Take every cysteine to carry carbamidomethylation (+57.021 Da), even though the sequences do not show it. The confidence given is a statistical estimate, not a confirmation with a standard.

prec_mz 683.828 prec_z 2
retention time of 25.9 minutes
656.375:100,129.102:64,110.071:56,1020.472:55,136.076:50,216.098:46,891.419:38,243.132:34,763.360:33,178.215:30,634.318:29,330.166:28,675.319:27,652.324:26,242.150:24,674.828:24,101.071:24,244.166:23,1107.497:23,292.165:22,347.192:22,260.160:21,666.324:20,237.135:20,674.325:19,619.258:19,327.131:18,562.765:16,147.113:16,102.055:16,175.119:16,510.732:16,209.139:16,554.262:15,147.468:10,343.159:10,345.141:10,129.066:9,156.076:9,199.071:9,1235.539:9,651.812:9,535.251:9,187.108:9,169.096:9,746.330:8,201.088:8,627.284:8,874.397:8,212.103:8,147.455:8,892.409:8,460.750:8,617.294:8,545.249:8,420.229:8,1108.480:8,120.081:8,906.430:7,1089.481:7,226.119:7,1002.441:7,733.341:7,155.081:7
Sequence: YKQDVEGAESQL
Match confidence: very strong, 98%
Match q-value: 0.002; Stretches of unproven order: Y1-K2, G7-A8
Peaks accounted for: [(1020.472, "b9"), (136.076, "Y immonium"), (216.098, "internal SQ"), (891.419, "b8"), (243.132, "y2-NH3"), (763.360, "b6"), (634.318, "b5"), (330.166, "y3-NH3"), (675.319, "p-NH3^2+"), (242.150, "y2-H2O"), (674.828, "p-H2O^2+"), (101.071, "Q immonium"), (1107.497, "b10"), (292.165, "b2"), (347.192, "y3"), (260.160, "y2"), (327.131, "internal ESQ-H2O"), (102.055, "E immonium"), (510.732, "b9^2+"), (343.159, "internal QDV"), (345.141, "internal ESQ"), (129.066, "internal GA"), (1235.539, "b11"), (535.251, "b4"), (746.330, "b6-NH3"), (201.088, "internal AE"), (874.397, "b8-NH3"), (892.409, "b8 iso1"), (617.294, "b5-NH3"), (545.249, "b10-H2O^2+"), (420.229, "b3"), (1089.481, "b10-H2O"), (1002.441, "b9-H2O"), (733.341, "y7")]

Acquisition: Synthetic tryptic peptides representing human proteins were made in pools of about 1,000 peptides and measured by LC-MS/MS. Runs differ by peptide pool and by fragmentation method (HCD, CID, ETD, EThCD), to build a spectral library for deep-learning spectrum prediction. Sample conditions: run type: standard; material: synthetic tryptic peptide pool. Precursors were fragmented using HCD; instrument: Orbitrap Fusion ETD. No biological sample was used; the peptides were synthesised.